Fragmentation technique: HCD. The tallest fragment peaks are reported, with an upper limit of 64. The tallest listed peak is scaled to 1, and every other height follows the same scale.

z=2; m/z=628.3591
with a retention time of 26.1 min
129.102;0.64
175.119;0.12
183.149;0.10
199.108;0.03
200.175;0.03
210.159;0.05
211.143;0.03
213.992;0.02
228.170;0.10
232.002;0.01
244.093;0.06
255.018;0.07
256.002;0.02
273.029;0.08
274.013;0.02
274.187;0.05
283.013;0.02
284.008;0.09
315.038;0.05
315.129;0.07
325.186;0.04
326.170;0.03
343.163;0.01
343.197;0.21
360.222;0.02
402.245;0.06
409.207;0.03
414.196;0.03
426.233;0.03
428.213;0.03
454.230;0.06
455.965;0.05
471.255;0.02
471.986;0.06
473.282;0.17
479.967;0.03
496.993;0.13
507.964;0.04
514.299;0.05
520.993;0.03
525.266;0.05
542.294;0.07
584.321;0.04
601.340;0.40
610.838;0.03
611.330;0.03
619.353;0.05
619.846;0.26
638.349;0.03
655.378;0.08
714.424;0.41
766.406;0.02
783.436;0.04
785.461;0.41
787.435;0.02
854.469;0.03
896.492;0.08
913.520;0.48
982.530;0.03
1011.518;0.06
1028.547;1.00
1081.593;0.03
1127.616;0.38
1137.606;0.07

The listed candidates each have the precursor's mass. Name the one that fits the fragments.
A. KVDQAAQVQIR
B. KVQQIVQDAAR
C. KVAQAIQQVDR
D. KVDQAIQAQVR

D
b and y ions matched: 11 for A, 5 for B, 5 for C and 19 for D.

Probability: 0.99
Fragment ions:
y1: 175.119
a2: 200.175
b2-H2O: 210.159
b2-NH3: 211.143
b2: 228.170
internal DQ: 244.093
y2: 274.187
internal DQA: 315.129
b3-H2O: 325.186
b3-NH3: 326.170
internal VDQ: 343.163
b3: 343.197
y3: 402.245
internal VDQA: 414.196
internal DQAI: 428.213
b4-NH3: 454.230
b4: 471.255
y4: 473.282
a5: 514.299
b5-NH3: 525.266
b5: 542.294
y5: 601.340
p-H2O^2: 619.353
p-NH3^2: 619.846
b6-NH3: 638.349
b6: 655.378
y6: 714.424
b7-NH3: 766.406
b7: 783.436
y7: 785.461
b8: 854.469
y8-NH3: 896.492
y8: 913.520
b9: 982.530
y9-NH3: 1011.518
y9: 1028.547
b10: 1081.593
y10: 1127.616